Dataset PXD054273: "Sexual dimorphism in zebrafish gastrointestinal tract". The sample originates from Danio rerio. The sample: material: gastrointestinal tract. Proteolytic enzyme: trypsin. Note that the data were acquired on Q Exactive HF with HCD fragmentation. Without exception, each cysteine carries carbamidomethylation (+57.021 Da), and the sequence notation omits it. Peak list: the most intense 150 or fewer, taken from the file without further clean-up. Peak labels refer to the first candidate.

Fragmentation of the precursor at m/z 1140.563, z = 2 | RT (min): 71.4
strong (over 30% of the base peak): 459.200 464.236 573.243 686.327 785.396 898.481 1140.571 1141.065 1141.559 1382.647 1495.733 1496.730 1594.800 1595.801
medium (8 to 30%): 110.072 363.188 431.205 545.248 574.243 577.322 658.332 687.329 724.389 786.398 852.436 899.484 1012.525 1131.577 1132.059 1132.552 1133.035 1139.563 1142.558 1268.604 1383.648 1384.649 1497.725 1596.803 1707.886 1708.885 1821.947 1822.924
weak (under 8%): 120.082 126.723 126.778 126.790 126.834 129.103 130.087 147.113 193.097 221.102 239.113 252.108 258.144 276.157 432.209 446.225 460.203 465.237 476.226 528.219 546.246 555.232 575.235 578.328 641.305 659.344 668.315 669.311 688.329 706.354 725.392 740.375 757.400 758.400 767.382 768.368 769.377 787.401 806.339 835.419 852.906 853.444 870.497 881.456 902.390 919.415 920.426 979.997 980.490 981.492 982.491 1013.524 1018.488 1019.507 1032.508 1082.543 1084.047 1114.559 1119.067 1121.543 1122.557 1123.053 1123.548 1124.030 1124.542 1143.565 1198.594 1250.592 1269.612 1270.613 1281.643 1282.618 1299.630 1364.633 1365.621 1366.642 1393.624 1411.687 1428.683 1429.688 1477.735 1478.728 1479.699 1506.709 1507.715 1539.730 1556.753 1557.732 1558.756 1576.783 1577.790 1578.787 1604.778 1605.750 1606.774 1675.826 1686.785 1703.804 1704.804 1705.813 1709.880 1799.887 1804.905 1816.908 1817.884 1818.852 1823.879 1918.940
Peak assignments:
147.11	y1 +K
276.16	y2 +E
363.19	y3 +S
464.24	y4 +T
577.32	y5 +I
724.39	y6 +F
981.49	y8 +EQ
1082.54	y9 +T
1268.60	y11 +EG
1382.65	y12 +N
1495.73	y13 +I
1594.80	y14 +V
1707.89	y15 +I
1821.95	y16 +N
980.00	y17(2+) +H
459.20	b4
573.24	b5 +N
686.33	b6 +I
785.40	b7 +V
898.48	b8 +I
1012.53	b9 +N
1198.59	b11 +EG
1299.63	b12 +T
1428.68	b13 +E
1556.75	b14 +Q
1703.80	b15 +F
1816.91	b16 +I
129.10	y1-H2O
130.09	y1-NH3
258.14	y2-H2O
446.23	y4-H2O
835.42	y7-NH3
1121.54	y10-H2O
1250.59	y11-H2O
1364.63	y12-H2O
1365.62	y12-NH3
1477.74	y13-H2O
1576.78	y14-H2O
1577.79	y14-NH3
1804.91	y16-NH3
555.23	b5-H2O
668.32	b6-H2O
767.38	b7-H2O
768.37	b7-NH3
881.46	b8-NH3
1123.55	b10-H2O
1282.62	b12-NH3
1539.73	b14-NH3
1686.79	b15-NH3
1799.89	b16-NH3
431.21	a4
545.25	a5
658.33	a6
757.40	a7
1132.06	p-NH3(2+)
1140.57	p(2+)
252.11	int. HN
110.07	immonium H
120.08	immonium F
432.21	a4 M+1
460.20	b4 M+1
465.24	y4 M+1
574.24	b5 M+1
578.33	y5 M+1
687.33	b6 M+1
688.33	b6 M+2
725.39	y6 M+1
758.40	a7 M+1
769.38	b7-NH3 M+1
786.40	b7 M+1
787.40	b7 M+2
899.48	b8 M+1
980.49	y17(2+) M+1
982.49	y8 M+1
1013.52	b9 M+1
1132.55	p-NH3(2+) M+1
1141.07	p(2+) M+1
1141.56	p(2+) M+2
1269.61	y11 M+1
1270.61	y11 M+2
1383.65	y12 M+1
1384.65	y12 M+2
1429.69	b13 M+1
1478.73	y13-H2O M+1
1496.73	y13 M+1
1497.73	y13 M+2
1578.79	y14-NH3 M+1
1595.80	y14 M+1
1596.80	y14 M+2
1704.80	b15 M+1
1705.81	b15 M+2
1708.89	y15 M+1
1709.88	y15 M+2
Proposed sequence: LGEHNIVINEGTEQFITSEK with a sodium ion in place of a proton (+21.982 Da) (unlocalised) (strong)